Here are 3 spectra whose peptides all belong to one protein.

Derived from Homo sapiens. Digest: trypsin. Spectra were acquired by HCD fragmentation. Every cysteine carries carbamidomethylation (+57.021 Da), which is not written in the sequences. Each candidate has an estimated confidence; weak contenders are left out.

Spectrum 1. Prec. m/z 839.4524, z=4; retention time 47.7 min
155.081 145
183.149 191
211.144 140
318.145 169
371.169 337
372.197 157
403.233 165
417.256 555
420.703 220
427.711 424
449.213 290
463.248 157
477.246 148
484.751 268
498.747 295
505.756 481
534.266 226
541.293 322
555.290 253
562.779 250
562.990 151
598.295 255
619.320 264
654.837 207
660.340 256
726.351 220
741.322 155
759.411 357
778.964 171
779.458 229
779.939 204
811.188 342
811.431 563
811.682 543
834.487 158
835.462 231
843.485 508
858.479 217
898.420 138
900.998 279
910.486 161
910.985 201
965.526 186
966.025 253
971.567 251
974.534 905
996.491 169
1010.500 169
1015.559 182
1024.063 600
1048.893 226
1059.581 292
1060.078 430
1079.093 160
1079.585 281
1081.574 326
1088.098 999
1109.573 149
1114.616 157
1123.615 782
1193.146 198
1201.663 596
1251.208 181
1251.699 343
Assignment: LPGYASHQVGVAGAVFDESTRKILVVQDRNK
Match probability: 0.98
Explained peaks:
155.081 → internal PG
183.149 → a2
211.144 → b2
318.145 → internal PGY
417.256 → y3
427.711 → b8++
477.246 → b9++
505.756 → b10++
555.290 → b11++
619.320 → b13++
654.837 → b14++
660.340 → y5
726.351 → b7
759.411 → y6
778.964 → y13++
834.487 → y14-H2O++
843.485 → y14++
858.479 → y7
900.998 → y15++
965.526 → y16-H2O++
966.025 → y16-NH3++
971.567 → y8
974.534 → y16++
1010.500 → b10
1015.559 → y17-NH3++
1024.063 → y17++
1048.893 → y29+++
1059.581 → y18++
1060.078 → y18++ isotope
1079.093 → y19-H2O++
1079.585 → y19-NH3++
1081.574 → a11
1088.098 → y19++
1109.573 → b11
1114.616 → y20-H2O++
1123.615 → y20++
1193.146 → y22-NH3++
1201.663 → y22++

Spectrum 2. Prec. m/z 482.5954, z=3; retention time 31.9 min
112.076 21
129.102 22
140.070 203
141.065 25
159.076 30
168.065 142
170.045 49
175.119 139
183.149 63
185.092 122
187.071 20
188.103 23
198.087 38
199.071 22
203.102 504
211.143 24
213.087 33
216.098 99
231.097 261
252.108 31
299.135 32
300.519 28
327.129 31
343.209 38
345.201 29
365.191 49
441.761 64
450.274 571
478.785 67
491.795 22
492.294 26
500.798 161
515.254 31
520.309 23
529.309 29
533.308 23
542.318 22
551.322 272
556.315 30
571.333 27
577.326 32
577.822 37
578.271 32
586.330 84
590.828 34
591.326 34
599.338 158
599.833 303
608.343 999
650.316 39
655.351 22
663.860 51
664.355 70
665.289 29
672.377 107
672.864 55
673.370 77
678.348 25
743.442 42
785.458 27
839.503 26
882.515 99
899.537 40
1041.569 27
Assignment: TENTTPITSRVAR
Match probability: 0.99
Explained peaks:
175.119 → y1
183.149 → internal PI-CO
188.103 → internal NT-CO
198.087 → internal NT-H2O
203.102 → a2
211.143 → internal PI
213.087 → b2-H2O
216.098 → internal NT
231.097 → b2
327.129 → b3-H2O
343.209 → internal SRV
441.761 → y8-NH3++
450.274 → y8++
491.795 → y9-H2O++
492.294 → y9-H2O++ isotope
500.798 → y9++
542.318 → y10-H2O++
551.322 → y10++
571.333 → y5-NH3
599.338 → y11-H2O++
599.833 → y11-NH3++
608.343 → y11++
663.860 → y12-H2O++
664.355 → y12-NH3++
672.377 → y6-NH3
672.864 → y12++
673.370 → y12++ isotope
785.458 → y7-NH3
882.515 → y8-NH3
899.537 → y8

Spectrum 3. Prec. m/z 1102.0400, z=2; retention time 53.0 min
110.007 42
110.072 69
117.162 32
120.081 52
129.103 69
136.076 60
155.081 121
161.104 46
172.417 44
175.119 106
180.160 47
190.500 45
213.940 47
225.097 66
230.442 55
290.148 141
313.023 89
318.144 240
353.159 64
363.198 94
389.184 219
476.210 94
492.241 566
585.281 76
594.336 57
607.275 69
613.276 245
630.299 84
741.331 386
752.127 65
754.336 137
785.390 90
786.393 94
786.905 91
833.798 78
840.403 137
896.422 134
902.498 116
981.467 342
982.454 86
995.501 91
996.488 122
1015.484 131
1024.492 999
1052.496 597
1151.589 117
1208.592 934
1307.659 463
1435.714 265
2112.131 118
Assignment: [Acetyl]-LPGYASHQVGVAGAVFDESTR
Match probability: 0.99
Explained peaks:
110.072 → imm(H)
120.081 → imm(F)
136.076 → imm(Y)
155.081 → internal PG
175.119 → y1
225.097 → internal SH
318.144 → internal PGY
353.159 → internal SHQ
363.198 → y3
389.184 → internal PGYA
492.241 → y4
607.275 → y5
613.276 → internal PGYASH
754.336 → y6
786.905 → y15++
896.422 → b8
981.467 → y9
995.501 → b9
1015.484 → y20-H2O++
1024.492 → y20++
1052.496 → b10
1151.589 → b11
1208.592 → y12
1307.659 → y13
1435.714 → y14

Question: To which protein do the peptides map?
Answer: Nucleoside diphosphate-linked moiety X motif 6 (NUDT6, P53370).

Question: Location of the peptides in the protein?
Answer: LPGYASHQVGVAGAVFDESTR (136-156), LPGYASHQVGVAGAVFDESTRKILVVQDRNK (136-166), TENTTPITSRVAR (257-269).

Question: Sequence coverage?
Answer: Coverage: 44 of 316 residues, 14%.